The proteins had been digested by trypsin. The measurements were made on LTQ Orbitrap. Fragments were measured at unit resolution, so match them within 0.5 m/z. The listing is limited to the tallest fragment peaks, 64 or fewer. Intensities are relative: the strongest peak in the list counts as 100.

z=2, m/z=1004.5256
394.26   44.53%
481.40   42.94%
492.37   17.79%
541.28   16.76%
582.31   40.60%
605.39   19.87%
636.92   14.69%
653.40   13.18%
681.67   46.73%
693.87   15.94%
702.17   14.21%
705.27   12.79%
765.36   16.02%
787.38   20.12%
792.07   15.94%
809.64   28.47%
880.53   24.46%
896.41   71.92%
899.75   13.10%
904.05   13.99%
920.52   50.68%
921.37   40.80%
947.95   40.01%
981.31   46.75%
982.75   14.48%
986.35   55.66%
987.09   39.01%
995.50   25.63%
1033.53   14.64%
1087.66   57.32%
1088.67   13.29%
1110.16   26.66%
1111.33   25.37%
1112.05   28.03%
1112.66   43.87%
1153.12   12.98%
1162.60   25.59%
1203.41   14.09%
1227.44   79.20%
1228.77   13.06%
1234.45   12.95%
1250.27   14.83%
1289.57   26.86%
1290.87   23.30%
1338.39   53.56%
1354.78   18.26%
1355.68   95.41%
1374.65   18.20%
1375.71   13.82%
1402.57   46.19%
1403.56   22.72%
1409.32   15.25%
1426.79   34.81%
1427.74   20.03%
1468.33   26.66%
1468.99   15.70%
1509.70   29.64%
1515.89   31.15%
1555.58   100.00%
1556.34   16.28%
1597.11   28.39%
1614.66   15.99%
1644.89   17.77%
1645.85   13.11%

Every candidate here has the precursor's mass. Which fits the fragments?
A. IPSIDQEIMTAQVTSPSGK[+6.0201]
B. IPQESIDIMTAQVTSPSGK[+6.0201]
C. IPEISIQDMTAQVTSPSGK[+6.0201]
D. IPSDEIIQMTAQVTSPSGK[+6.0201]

C: IPEISIQDMTAQVTSPSGK[+6.0201]. Series b and y, matched ions: 14 for A, 13 for B, 18 for C and 13 for D.

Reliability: firm, 99%
Explained peaks: 394.26 y4 | 481.40 y5 | 582.31 y6 | 653.40 b6 | 681.67 y7 | 809.64 y8 | 880.53 y9 | 896.41 b8 | 899.75 y17++ | 947.95 y18++ | 981.31 y10 | 995.50 precursor-H2O++ | 1112.66 y11 | 1227.44 y12 | 1355.68 y13 | 1426.79 b13 | 1427.74 b13 13C | 1468.99 y14 | 1509.70 b14-H2O | 1555.58 y15 | 1614.66 b15